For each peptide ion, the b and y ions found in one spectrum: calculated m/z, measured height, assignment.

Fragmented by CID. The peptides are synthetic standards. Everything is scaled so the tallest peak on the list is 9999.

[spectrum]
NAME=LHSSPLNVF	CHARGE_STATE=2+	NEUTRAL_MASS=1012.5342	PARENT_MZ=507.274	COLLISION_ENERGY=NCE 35
Peak m/z | abundance | assignment
166.086 | 900 | y1
265.155 | 700 | y2
338.182 | 200 | b3
375.201 | 800 | b7^2
379.198 | 100 | y3
425.214 | 9999 | b4
589.334 | 200 | y5
635.351 | 400 | b6
749.394 | 2300 | b7
848.462 | 2800 | b8

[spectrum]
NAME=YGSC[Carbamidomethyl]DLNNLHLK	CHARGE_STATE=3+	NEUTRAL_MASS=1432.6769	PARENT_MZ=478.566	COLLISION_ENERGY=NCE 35
Peak m/z | abundance | assignment
147.113 | 439 | y1
199.132 | 330 | y3^2
221.092 | 1208 | b2
255.674 | 110 | y4^2
260.197 | 1318 | y2
308.124 | 330 | b3
312.695 | 330 | y5^2
369.716 | 769 | y6^2
397.256 | 1099 | y3
426.259 | 3735 | y7^2
468.155 | 330 | b4
483.772 | 220 | y8^2
510.340 | 989 | y4
563.787 | 1428 | y9^2
583.182 | 1977 | b5
587.751 | 1318 | b10^2
607.303 | 7143 | y10^2
624.383 | 1428 | y5
635.814 | 9999 | y11^2
644.293 | 769 | b11^2
696.266 | 439 | b6
738.426 | 879 | y6
810.309 | 220 | b7
966.537 | 220 | y8

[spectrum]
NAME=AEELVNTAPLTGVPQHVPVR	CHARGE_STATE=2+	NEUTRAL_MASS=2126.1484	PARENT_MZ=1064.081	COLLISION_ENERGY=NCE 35
Peak m/z | abundance | assignment
330.130 | 100 | b3
371.240 | 1400 | y3
443.214 | 200 | b4
470.309 | 400 | y4
542.282 | 200 | b5
607.367 | 300 | y5
650.380 | 300 | y12^2
735.426 | 100 | y6
736.423 | 200 | y14^2
757.373 | 300 | b7
793.444 | 900 | y15^2
828.410 | 800 | b8
829.431 | 300 | b16^2
832.479 | 7099 | y7
842.978 | 800 | y16^2
899.520 | 400 | y17^2
925.463 | 100 | b9
931.547 | 400 | y8
964.042 | 700 | y18^2
988.569 | 1700 | y9
1028.563 | 100 | y19^2
1038.547 | 400 | b10
1089.616 | 1000 | y10
1139.594 | 200 | b11
1196.616 | 300 | b12
1202.700 | 200 | y11
1295.684 | 800 | b13
1299.753 | 9999 | y12
1370.790 | 1800 | y13
1471.838 | 800 | y14
1585.881 | 1200 | y15
1657.854 | 300 | b16
1756.923 | 1800 | b17
1953.044 | 200 | b19

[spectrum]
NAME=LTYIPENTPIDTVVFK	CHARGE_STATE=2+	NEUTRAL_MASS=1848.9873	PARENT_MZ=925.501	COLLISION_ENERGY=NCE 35
Peak m/z | abundance | assignment
378.202 | 800 | b3
393.250 | 100 | y3
491.286 | 1200 | b4
492.318 | 300 | y4
593.366 | 300 | y5
680.361 | 3300 | y12^2
708.393 | 100 | y6
736.903 | 900 | y13^2
818.435 | 400 | y14^2
831.425 | 100 | b7
918.529 | 300 | y8
1019.577 | 400 | y9
1133.620 | 400 | y10
1262.663 | 200 | y11
1359.715 | 9999 | y12
1472.800 | 100 | y13
1556.821 | 100 | b14

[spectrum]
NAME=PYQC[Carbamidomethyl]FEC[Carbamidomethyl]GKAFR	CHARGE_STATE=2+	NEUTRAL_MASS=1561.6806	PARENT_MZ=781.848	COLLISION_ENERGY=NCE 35
Peak m/z | abundance | assignment
261.123 | 476 | b2
322.187 | 2142 | y2
369.689 | 476 | y6^2
389.182 | 2142 | b3
393.224 | 2619 | y3
507.745 | 714 | y8^2
521.319 | 1428 | y4
549.213 | 1190 | b4
578.341 | 3095 | y5
585.739 | 714 | b9^2
587.760 | 952 | y9^2
621.258 | 714 | b10^2
651.790 | 3571 | y10^2
694.792 | 2142 | b11^2
696.281 | 1904 | b5
733.321 | 3095 | y11^2
738.372 | 9999 | y6
825.324 | 714 | b6
867.414 | 3332 | y7
985.354 | 714 | b7
1014.483 | 2856 | y8
1042.376 | 476 | b8
1170.471 | 1428 | b9
1174.513 | 5712 | y9
1241.508 | 1190 | b10
1302.572 | 1428 | y10
1388.576 | 1428 | b11